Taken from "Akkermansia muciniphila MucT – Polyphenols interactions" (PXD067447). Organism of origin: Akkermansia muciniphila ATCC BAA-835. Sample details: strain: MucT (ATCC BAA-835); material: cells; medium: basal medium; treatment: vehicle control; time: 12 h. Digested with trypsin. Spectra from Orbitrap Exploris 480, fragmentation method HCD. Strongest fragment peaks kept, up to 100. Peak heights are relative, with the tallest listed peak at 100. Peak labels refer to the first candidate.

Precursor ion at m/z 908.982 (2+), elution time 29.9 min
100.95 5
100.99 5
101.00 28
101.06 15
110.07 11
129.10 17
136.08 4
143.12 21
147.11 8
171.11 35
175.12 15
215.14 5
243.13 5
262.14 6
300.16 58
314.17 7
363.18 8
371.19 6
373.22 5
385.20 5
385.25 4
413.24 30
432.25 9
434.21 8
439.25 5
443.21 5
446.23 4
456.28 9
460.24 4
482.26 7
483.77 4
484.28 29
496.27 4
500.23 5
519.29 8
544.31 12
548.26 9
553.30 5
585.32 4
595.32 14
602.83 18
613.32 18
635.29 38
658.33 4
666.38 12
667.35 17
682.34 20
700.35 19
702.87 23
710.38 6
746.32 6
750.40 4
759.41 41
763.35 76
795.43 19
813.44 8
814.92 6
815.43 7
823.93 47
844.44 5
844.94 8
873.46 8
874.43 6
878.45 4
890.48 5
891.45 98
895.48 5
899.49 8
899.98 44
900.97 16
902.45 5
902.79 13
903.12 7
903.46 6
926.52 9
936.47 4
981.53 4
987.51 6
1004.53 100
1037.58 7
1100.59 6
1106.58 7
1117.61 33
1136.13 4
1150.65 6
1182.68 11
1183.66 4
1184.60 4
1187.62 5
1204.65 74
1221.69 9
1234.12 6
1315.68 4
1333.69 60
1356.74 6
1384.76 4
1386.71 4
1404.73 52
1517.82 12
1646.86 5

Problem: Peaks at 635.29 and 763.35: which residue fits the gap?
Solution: The residue mass of glutamine (Q) is 128.06, which matches the gap of 128.06.

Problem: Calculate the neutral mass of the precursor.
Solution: 1815.949 Da, the result of (m/z minus 1.00728) times 2.

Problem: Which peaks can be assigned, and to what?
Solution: y1 +R 175.12; y3 +GM 363.18; y4 +A 434.21; y5 +N 548.26; y6 +S 635.29; y7 +Q 763.35; y8 +K 891.45; y8^2+ 446.23; y9 +L 1004.53; y10 +I 1117.61; y11 +S 1204.65; y11^2+ 602.83; y12 +E 1333.69; y12^2+ 667.35; y13 +A 1404.73; y13^2+ 702.87; y14 +L 1517.82; y14^2+ 759.41; y15 +E 1646.86; y15^2+ 823.93; y16^2+ +V 873.46; b2 +AV 171.11; b3 +E 300.16; b4 +L 413.24; b5 +A 484.28; b6 +E 613.32; b7 +S 700.35; b8 +I 813.44; b9 +L 926.52; b11 +KQ 1182.68; y8-17 874.43; y9-17 987.51; y10-17 1100.59; y11-17 1187.62; y12-18 1315.68; y13-18 1386.71; y15-18^2+ 814.92; b7-18 682.34; b8-18 795.43; a2 143.12; a5 456.28; precursor-18^2+ 899.98; int EL-28 215.14; int EL 243.13; int ELA 314.17; int ELAE 443.21; y15-18^2+ M+1 815.43

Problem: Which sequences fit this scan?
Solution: AVELAESILKQSNAGMR, 0.99

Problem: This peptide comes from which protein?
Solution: L-glutamate gamma-semialdehyde dehydrogenase (Amuc_2066, B2UPA5), residues 27 to 43.

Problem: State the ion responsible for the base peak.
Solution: The m/z 1004.53 peak is y9, meaning the last 9 residues (LKQSNAGMR), charge 1+.

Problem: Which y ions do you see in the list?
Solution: y1, y3, y4, y5, y6, y7, y8, y9, y10, y11, y12, y13, y14, y15 and y16.

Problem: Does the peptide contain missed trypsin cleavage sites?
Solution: 1 missed: after K10.